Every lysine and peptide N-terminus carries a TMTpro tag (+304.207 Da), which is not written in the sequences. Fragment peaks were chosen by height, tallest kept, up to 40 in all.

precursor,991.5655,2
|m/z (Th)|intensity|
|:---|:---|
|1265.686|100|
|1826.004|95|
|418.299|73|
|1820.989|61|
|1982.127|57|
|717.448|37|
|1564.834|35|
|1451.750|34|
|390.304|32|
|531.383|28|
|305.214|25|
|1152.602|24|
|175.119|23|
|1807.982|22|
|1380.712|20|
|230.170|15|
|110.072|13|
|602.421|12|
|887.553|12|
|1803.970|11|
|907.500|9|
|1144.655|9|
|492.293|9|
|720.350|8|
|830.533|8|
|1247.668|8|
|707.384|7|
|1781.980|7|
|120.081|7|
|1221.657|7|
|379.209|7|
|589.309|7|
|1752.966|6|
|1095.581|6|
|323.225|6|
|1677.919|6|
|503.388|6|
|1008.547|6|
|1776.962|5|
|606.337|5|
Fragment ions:
- y1, 175.119
- y3, 379.209
- y4, 492.293
- y5, 606.337
- y6, 707.384
- y8, 907.500
- y9, 1008.547
- y10, 1095.581
- y11, 1152.602
- y12, 1265.686
- y13, 1380.712
- y14, 1451.750
- y15, 1564.834
- b1, 418.299
- b2, 531.383
- b3, 602.421
- b4, 717.448
- b5, 830.533
- b6, 887.553
- y5-NH3, 589.309
- y12-H2O, 1247.668
- b9-H2O, 1144.655
- a1, 390.304
- a2, 503.388
- p, 1982.127
- imm. F, 120.081
- intact tag, 305.214
Proposed sequence: LIADLGSTSITNLGFR
Match confidence: 0.99
Formula: C82[13C]7H149N21[15N]2O27 | Monoisotopic mass: 1981.1169 Da | Matched intensity: 70% | Bond coverage: 13 of 15 | Source protein: Protein FAM3C (FAM3C, Q92520) | Position in protein: 164-179 | Protein's organism: Homo sapiens

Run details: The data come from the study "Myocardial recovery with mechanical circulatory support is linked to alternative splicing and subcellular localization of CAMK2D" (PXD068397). Sample species: Homo sapiens. Digested with trypsin. Analysis was carried out on Q Exactive HF-X. The peak lists were processed by MaxQuant, which moves fragments of known charge to their 1+ m/z.